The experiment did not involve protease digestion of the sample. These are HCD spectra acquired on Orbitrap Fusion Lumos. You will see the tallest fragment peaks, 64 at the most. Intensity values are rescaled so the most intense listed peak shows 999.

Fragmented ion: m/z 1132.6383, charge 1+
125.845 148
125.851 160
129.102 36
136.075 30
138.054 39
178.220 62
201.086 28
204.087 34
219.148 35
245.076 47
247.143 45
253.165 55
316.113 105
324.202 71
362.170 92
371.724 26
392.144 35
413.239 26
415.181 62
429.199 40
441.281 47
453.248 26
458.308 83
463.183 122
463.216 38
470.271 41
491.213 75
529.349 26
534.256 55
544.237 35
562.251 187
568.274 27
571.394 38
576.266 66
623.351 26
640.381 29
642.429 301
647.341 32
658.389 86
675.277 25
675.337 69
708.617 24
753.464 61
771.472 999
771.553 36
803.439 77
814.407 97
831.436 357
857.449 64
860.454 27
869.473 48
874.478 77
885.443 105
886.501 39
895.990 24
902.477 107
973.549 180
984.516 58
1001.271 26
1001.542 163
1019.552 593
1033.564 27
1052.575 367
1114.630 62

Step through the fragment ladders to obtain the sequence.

Charge 1+ and m/z 1132.6383 put the neutral mass of the precursor at 1131.631 Da.

Reading from the C-terminal end, the y series starts at water plus a proton (19.018):
y 458.308: +439.290 = a gap that this step does not resolve
y 571.394: +113.086 = L/I
y 642.429: +71.035 = A
y 771.472: +129.043 = E
y 886.501: +115.029 = D
y 1033.564: +147.063 = F
How far from the last y ion to MH+? 99.07 = V

b-ion ladder, read starting at the N-terminus, from a single proton (1.007):
b2 247.143: +246.136 = a gap consistent with F + V
b3 362.170: +115.027 = D
b4 491.213: +129.043 = E
b5 562.251: +71.038 = A
b6 675.337: +113.086 = L/I
b7 831.436: +156.099 = R
b8 902.477: +71.041 = A
b9 1001.542: +99.065 = V
Beyond the last b ion, up to the whole peptide (MH+, less water): 113.09 = L/I

The matching sequence is VFDEAIRAVL, which has a calculated mass of 1131.629 Da. These steps cannot tell L from I.

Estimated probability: 99%
Labelled peaks: 771.472 = y7+, 831.436 = b7+, 642.429 = y6+, 562.251 = b5+, 973.549 = a9+, 1001.542 = b9+, 463.183 = int FDEA, 902.477 = b8+, 885.443 = b8-NH3+, 316.113 = int DEA, 814.407 = b7-NH3+, 362.170 = b3+, 458.308 = y4+, 803.439 = a7+, 874.478 = a8+, 491.213 = b4+, 675.337 = b6+, 1114.630 = p-H2O+, 753.464 = y7-H2O+, 984.516 = b9-NH3+, 534.256 = a5+, 869.473 = y8-NH3+, 245.076 = int DE, 247.143 = b2+, 470.271 = int EAIR, 429.199 = int DEAI, 886.501 = y8+, 463.216 = a4+, 571.394 = y5+, 392.144 = int FDE, 544.237 = b5-H2O+, 219.148 = a2+, 647.341 = a6+, 201.086 = int EA, 1033.564 = y9+